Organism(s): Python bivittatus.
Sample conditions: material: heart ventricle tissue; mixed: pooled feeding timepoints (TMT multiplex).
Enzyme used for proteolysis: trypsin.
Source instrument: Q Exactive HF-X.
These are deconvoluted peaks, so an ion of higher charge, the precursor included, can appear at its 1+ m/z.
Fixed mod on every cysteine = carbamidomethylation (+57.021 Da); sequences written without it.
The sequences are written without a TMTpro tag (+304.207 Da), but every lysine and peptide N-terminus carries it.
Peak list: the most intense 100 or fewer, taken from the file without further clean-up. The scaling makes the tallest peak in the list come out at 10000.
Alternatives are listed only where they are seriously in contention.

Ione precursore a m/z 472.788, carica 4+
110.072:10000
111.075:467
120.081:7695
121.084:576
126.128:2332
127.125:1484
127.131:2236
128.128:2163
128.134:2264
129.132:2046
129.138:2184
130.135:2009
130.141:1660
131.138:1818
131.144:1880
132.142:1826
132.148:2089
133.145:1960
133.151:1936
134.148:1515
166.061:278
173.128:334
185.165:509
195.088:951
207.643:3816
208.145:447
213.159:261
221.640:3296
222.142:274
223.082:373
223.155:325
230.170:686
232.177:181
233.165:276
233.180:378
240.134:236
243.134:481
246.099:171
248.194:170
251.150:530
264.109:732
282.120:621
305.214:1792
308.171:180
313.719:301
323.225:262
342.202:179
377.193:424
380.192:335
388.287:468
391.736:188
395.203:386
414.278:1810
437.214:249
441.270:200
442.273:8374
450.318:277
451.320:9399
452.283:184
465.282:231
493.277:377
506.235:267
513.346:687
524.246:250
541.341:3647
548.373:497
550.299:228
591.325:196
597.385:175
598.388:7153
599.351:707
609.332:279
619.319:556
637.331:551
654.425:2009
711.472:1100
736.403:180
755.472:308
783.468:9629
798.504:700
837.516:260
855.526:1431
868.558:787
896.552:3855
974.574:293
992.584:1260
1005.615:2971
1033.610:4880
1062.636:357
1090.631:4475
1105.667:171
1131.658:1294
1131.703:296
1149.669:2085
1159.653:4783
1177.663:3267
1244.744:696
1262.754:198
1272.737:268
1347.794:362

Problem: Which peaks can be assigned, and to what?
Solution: 110.07 [H immonium], 111.08 [H immonium 13C], 120.08 [F immonium], 121.08 [F immonium 13C], 126.13 [tag reporter], 127.13 [tag reporter], 127.13 [tag reporter], 128.13 [tag reporter], 128.13 [tag reporter], 129.13 [tag reporter], 129.14 [tag reporter], 130.14 [tag reporter], 130.14 [tag reporter], 131.14 [tag reporter], 131.14 [tag reporter], 132.14 [tag reporter], 132.15 [tag reporter], 133.15 [tag reporter], 133.15 [tag reporter], 134.15 [tag reporter], 185.17 [int. VL-28], 195.09 [int. HG], 213.16 [int. VL], 221.64 [b1^2], 222.14 [b1^2 13C], 223.16 [int. IH-28], 243.13 [int. LE], 251.15 [int. IH], 264.11 [int. HGS-18], 282.12 [int. HGS], 305.21 [tag ion], 308.17 [int. IHG], 342.20 [int. VLE], 380.19 [int. EIH], 395.20 [int. IHGS], 414.28 [a1], 437.21 [int. EIHG], 442.27 [b1], 451.32 [y1], 493.28 [int. LEIH], 513.35 [a2], 541.34 [b2], 598.39 [y2], 654.43 [b3], 711.47 [y3], 755.47 [a4], 783.47 [b4], 798.50 [y4], 837.52 [y5-18], 855.53 [y5], 868.56 [a5], 896.55 [b5], 974.57 [y6-18], 992.58 [y6], 1005.62 [a6], 1033.61 [b6], 1062.64 [a7], 1090.63 [b7], 1105.67 [y7], 1149.67 [a8], 1159.65 [b8-18], 1177.66 [b8], 1272.74 [b9-18], 1347.79 [y9]

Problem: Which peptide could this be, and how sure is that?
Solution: HVLEIHGSLFK (confidence 99%)